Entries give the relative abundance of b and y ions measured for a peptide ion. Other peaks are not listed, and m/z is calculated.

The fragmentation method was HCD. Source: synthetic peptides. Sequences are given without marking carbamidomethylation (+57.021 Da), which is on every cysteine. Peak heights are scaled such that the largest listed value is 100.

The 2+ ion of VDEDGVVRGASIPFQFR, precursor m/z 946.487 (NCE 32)
175.119 13 y1
694.367 13 y5
717.404 100 y13^2
774.918 13 y14^2
839.439 80 y15^2
1022.542 13 y9
1198.606 13 b12

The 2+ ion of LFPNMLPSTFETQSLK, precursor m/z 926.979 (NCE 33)
147.113 3 y1
260.197 1 y2
261.160 4 b2
347.229 3 y3
475.287 3 y4
569.293 6 y10^2
576.335 8 y5
603.296 5 b5
705.378 4 y6
716.380 3 b6
796.903 6 y14^2
852.446 4 y7
953.494 4 y8
1040.526 4 y9
1137.579 100 y10
1250.663 13 y11
1381.703 5 y12
1495.746 2 y13
1592.799 4 y14

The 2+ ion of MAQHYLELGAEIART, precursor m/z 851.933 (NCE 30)
203.085 8 b2
276.167 6 y2
331.143 19 b3
347.204 9 y3
460.288 11 y4
468.202 43 b4
557.771 2 b10^2
589.330 8 y5
631.266 49 b5
660.367 11 y6
686.865 72 y12^2
717.389 62 y7
744.350 26 b6
750.894 11 y13^2
786.412 13 y14^2
792.404 11 b14^2
830.473 53 y8
873.392 21 b7
959.516 66 y9
986.476 13 b8
1043.498 4 b9
1072.600 100 y10
1114.535 4 b10
1235.663 98 y11
1243.578 8 b11
1356.662 2 b12
1372.722 26 y12

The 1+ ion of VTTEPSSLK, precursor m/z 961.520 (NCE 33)
147.113 4 y1
201.123 6 b2
260.197 5 y2
347.229 10 y3
431.214 10 b4
434.261 6 y4
531.314 100 y5
660.356 7 y6
702.330 6 b7
761.404 11 y7

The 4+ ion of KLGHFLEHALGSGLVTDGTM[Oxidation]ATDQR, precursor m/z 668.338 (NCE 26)
175.119 14 y1
303.178 38 y2
369.166 10 y6^2
418.204 14 y3
419.690 10 y7^2
481.764 5 b8^2
517.283 14 b9^2
519.252 29 y4
554.310 10 b16^3
556.238 14 y10^2
573.825 5 b10^2
590.289 48 y5
602.335 5 b11^2
662.314 24 y12^2
674.362 38 b13^2
730.904 100 b14^2
737.325 29 y6
780.438 67 b15^2
830.962 14 b16^2
888.476 19 b17^2
895.394 14 y8
916.986 14 b18^2
1111.468 10 y10